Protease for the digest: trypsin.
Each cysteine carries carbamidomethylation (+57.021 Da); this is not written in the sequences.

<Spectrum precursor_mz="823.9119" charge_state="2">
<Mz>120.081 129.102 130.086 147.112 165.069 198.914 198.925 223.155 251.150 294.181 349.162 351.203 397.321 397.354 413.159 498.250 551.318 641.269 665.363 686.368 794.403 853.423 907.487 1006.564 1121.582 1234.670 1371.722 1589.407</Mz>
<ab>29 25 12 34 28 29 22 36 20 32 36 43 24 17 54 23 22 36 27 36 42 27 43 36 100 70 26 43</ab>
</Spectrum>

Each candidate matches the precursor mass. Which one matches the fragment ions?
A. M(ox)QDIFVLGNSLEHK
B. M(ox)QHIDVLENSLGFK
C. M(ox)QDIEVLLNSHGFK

Option B. Matches (b and y ions) = 3 for A, 15 for B and 5 for C.

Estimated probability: 0.99
Peak assignments: {"120.081": "imm. F", "129.102": "y1-H2O+", "130.086": "y1-NH3+", "147.112": "y1+", "223.155": "int. HI-CO", "251.150": "int. HI", "294.181": "y2+", "349.162": "b3-CH4SO+", "351.203": "y3+", "413.159": "b3+", "551.318": "y5+", "641.269": "b5+", "665.363": "y6+", "686.368": "y12++", "794.403": "y7+", "853.423": "b7+", "907.487": "y8+", "1006.564": "y9+", "1121.582": "y10+", "1234.670": "y11+", "1371.722": "y12+"}